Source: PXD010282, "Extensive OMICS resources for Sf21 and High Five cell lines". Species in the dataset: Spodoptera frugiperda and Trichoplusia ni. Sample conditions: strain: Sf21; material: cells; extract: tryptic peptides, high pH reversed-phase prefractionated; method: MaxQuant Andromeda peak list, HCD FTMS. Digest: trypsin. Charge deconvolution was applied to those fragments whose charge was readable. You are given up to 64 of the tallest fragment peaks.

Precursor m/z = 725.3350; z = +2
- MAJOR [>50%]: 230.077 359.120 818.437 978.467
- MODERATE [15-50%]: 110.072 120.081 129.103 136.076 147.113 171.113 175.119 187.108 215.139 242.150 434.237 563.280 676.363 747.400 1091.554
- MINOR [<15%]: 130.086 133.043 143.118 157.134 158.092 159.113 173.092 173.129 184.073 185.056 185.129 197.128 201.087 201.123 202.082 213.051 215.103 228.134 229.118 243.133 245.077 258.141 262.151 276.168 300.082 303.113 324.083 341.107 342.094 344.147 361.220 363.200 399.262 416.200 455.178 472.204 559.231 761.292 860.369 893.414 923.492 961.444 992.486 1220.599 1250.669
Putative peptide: NDELC[Carbamidomethyl]AALEASTR
Estimated confidence: secure, 99%
Other possibilities: none found
PTMs: carbamidomethylation on C5
Formula: C57H96N18O24S
Calculated monoisotopic mass: 1448.6566 Da
Observed mass: 1448.655 Da
Residues whose order the peaks leave open: N1-D2
Peak identities:
ion	m/z
C(cam) immonium	133.043
internal AL-28	157.134
y1-17	158.092
internal EA-28	173.092
y1	175.119
internal AL	185.129
internal EA	201.087
a2	202.082
b2-17	213.051
internal EL-28	215.139
b2	230.077
internal EL	243.133
internal DE	245.077
y2	276.168
internal C[Carbamidomethyl]AA	303.113
b3-18	341.107
b3-17	342.094
b3	359.120
y3	363.200
internal LC[Carbamidomethyl]AA	416.200
y4	434.237
b4-17	455.178
b4	472.204
y5	563.280
y6	676.363
y7	747.400
y8	818.437
y9-17	961.444
y9	978.467
y10	1091.554
y11	1220.599